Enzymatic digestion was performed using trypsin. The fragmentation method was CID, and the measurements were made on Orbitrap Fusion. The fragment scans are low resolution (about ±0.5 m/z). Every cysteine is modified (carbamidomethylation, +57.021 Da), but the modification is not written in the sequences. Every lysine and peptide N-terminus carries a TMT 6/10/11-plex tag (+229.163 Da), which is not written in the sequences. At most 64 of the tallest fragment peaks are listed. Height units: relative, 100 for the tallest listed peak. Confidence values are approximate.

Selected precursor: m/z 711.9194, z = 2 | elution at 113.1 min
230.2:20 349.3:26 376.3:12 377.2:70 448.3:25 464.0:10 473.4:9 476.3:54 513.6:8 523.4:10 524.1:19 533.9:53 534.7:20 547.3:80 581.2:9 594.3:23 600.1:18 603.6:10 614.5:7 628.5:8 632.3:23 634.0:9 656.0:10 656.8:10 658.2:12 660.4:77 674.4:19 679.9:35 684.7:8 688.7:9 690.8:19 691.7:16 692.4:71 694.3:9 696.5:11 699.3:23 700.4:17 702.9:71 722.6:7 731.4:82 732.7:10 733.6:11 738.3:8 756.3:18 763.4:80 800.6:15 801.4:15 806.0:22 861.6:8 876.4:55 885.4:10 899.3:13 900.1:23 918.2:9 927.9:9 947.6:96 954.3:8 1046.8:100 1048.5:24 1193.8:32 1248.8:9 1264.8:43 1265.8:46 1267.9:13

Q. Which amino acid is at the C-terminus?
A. That is arginine (R).

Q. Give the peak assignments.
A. 947.6 y9; 731.4 b5; 763.4 y7; 547.3 b3; 660.4 b4; 692.4 y6; 702.9 parent-H2O++; 377.2 b1; 876.4 y8; 476.3 b2; 349.3 a1; 448.3 a2; 1048.5 b8; 524.1 y10++; 674.4 y6-H2O; 885.4 b7; 1248.8 b10

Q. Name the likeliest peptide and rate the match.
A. FVAIAPGYISR (99%)

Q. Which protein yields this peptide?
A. dolichyl-diphosphooligosaccharide--protein glycotransferase (PAPYR_2101, A0ABQ8UQT7), residues 986 to 996; number of other genes with the same peptide: 1.